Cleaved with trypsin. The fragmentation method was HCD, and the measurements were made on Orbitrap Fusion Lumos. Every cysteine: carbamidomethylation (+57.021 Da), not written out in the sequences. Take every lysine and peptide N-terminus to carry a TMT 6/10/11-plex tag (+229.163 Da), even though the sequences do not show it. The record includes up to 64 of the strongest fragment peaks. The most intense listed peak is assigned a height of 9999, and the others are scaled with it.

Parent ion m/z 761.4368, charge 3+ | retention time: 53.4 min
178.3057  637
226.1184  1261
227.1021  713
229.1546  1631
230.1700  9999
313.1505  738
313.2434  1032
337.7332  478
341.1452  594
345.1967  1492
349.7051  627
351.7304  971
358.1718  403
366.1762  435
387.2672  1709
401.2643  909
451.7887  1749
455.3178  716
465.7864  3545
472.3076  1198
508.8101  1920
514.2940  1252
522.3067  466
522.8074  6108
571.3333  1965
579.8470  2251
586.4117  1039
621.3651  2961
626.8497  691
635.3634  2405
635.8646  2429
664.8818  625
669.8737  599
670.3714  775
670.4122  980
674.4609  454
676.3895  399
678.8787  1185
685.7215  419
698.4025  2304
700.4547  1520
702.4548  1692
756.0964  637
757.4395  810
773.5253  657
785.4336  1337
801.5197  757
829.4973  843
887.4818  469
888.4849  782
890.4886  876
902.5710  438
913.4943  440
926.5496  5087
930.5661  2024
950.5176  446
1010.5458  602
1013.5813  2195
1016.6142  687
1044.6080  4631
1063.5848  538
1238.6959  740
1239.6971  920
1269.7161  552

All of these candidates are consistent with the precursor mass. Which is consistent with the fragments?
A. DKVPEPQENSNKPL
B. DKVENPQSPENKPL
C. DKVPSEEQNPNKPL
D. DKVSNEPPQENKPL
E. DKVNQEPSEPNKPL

DKVENPQSPENKPL, labeled B.

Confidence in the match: very strong, 99%
Matched peaks:
ion	m/z
internal-PQ	226.1184
internal-PE	227.1021
y2	229.1546
tag ion	230.1700
internal-PQS	313.1505
internal-ENP	341.1452
b1	345.1967
b2(2+)	351.7304
b3(2+)	401.2643
internal-KP	455.3178
b4(2+)	465.7864
internal-NK	472.3076
b5-NH3(2+)	514.2940
b5(2+)	522.8074
b6(2+)	571.3333
y3	586.4117
b7-NH3(2+)	626.8497
b7(2+)	635.3634
b7(2+) iso1	635.8646
b8-H2O(2+)	669.8737
b8-NH3(2+)	670.3714
a2	674.4609
b8(2+)	678.8787
internal-PENK	698.4025
y4	700.4547
b2	702.4548
a3	773.5253
b3	801.5197
y5	829.4973
a4	902.5710
y6	926.5496
b4	930.5661
y7	1013.5813
a5	1016.6142
b5	1044.6080
y9	1238.6959
y9 iso1	1239.6971
b7	1269.7161